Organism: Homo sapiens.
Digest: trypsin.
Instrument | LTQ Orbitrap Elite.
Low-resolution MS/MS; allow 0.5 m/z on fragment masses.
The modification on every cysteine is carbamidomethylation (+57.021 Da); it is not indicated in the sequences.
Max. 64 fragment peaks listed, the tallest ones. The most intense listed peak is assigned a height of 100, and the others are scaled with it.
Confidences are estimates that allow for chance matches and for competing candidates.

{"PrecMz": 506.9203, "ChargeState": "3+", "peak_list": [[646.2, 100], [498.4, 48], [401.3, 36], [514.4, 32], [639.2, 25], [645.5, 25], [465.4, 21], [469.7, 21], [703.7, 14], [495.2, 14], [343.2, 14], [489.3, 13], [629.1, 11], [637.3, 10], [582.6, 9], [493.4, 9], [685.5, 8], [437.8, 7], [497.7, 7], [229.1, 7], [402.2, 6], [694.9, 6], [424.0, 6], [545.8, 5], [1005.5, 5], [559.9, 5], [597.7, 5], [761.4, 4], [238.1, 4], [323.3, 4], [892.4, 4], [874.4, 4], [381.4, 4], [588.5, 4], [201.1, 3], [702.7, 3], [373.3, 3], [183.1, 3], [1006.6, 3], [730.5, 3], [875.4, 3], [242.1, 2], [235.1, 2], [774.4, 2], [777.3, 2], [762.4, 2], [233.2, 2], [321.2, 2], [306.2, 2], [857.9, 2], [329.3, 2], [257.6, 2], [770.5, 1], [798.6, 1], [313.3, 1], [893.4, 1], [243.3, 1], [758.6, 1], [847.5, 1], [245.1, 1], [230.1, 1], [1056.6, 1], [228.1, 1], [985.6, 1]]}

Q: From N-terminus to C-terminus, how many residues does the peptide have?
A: Peptide length = 13 residues.

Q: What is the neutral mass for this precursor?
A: Neutral mass = 3 × (m/z − 1.00728) = 1517.739 Da.

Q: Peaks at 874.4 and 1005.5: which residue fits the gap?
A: Between the peaks lies a gap of 131.1, matching methionine (M), for which the residue mass is 131.0.

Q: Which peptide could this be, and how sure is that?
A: IDPHAPNEMLYGR(+6) - firm, 99%

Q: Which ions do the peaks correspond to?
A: 646.2 y11(2+) | 401.3 y3 | 514.4 y4 | 645.5 y5 | 703.7 y12(2+) | 637.3 y11-17(2+) or y11-18(2+) | 493.4 y8(2+) | 437.8 b8(2+) | 229.1 b2 | 402.2 y3 M+1 | 1005.5 b9 | 559.9 b10(2+) | 238.1 y2 | 323.3 y5(2+) | 874.4 b8 | 373.3 b7(2+) | 1006.6 b9 M+1 | 875.4 b8 M+1 | 774.4 y6 | 1056.6 y9 | 985.6 y8

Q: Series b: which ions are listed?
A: b2, b7, b8, b9 and b10.

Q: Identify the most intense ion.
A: The identity of the m/z 646.2 peak is y11(2+): the last 11 residues (PHAPNEMLYGR), charge 2+.

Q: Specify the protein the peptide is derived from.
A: Glutathione S-transferase LANCL1 (LANCL1, O43813), residues 143 to 155.

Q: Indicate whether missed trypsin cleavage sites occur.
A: There are none.